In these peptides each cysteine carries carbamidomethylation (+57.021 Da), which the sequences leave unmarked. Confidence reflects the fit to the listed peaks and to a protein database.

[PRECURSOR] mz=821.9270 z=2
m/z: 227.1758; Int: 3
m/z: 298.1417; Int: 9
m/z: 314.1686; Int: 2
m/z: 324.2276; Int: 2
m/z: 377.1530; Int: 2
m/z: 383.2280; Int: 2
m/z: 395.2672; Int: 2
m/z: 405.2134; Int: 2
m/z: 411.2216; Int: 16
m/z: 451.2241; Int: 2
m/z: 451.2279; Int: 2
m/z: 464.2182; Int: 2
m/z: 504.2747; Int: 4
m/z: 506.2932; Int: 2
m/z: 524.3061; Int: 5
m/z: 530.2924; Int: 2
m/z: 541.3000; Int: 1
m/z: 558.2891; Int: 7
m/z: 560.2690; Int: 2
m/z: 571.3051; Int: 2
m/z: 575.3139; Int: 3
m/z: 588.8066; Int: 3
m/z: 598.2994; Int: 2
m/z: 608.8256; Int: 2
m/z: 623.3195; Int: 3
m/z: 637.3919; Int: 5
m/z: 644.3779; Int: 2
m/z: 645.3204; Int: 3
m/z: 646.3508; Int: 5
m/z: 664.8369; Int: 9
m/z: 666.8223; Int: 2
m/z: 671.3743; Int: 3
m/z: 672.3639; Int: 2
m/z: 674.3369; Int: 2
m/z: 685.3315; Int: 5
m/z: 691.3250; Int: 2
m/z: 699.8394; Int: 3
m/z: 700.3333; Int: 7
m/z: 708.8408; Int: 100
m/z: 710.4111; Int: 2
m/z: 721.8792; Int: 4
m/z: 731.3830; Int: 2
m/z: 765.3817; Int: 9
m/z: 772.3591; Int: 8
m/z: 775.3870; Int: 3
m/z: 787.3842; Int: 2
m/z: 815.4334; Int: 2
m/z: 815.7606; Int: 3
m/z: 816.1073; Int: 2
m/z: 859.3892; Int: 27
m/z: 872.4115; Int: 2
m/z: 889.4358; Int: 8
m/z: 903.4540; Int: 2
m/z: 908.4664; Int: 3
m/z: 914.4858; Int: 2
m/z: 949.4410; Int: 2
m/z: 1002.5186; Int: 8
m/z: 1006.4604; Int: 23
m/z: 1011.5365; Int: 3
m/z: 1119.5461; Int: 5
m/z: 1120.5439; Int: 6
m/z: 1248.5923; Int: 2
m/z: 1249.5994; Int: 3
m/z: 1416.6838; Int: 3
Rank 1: ILPAELFSSSFFER
Assignment confidence: confident, 99%
Modifications: none | Molecular formula: C78H115N17O22 | Calculated mass: 1641.8403 Da | Precursor error: -0.5 ppm | Cleavages seen: 11 of 13 | Neutral mass: 1641.839 Da | Order taken from the database: F12-R14
Matched peaks:
451.2279  y3
598.2994  y4
685.3315  y5
772.3591  y6
859.3892  y7
1006.4604  y8
1119.5461  y9
560.2690  y9++
1248.5923  y10
1416.6838  y12
708.8408  y12++
765.3817  y13++
227.1758  b2
324.2276  b3
395.2672  b4
524.3061  b5
637.3919  b6
699.8394  y12-H2O++
700.3333  y12-NH3++
506.2932  b5-H2O
298.1417  internal PAE
314.1686  internal AEL
411.2216  internal LPAE
558.2891  internal PAELF
645.3204  internal PAELFS
1120.5439  y9 iso1
1249.5994  y10 iso1

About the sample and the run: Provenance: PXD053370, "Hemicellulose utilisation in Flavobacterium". The analysed material came from Flavobacterium sp. F52. Conditions of this sample: strain: DSM2064 (UW101); material: whole cells; medium: minimal A medium with xyloglucan. Proteins were cut into peptides with trypsin. Tandem mass spectra were obtained on Orbitrap Fusion.